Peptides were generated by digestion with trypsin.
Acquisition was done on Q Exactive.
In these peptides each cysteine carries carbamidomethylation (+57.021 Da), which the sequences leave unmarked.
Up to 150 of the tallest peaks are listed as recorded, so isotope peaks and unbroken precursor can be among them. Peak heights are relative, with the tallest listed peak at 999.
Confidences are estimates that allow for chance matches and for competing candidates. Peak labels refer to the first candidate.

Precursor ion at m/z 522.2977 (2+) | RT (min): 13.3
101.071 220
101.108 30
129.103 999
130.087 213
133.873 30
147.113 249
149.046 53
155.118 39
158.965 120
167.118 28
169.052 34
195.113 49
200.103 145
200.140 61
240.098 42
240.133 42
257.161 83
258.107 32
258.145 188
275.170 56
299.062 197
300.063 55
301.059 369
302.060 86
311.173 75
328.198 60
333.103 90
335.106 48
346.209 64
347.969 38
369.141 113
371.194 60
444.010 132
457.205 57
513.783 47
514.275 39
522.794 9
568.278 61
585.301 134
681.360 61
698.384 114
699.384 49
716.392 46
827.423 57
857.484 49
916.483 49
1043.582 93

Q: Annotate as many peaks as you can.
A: 147.113 y1 +K; 275.170 y2 +Q; 346.209 y3 +A; 716.392 y6 +QEL; 200.140 b2 +KA; 328.198 b3 +Q; 585.301 b5 +QE; 698.384 b6 +L; 129.103 y1-18; 130.087 y1-17; 257.161 y2-18; 258.145 y2-17; 827.423 y7-17; 311.173 b3-17; 568.278 b5-17; 681.360 b6-17; 101.108 a1; 513.783 precursor-17(2+); 1043.582 precursor; 371.194 internal-QEL; 457.205 internal-AQQE; 101.071 imm. Q; 699.384 b6+i

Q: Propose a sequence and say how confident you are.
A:
- KAQQELAQK, probability 0.99

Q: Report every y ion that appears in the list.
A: y1, y2, y3 and y6.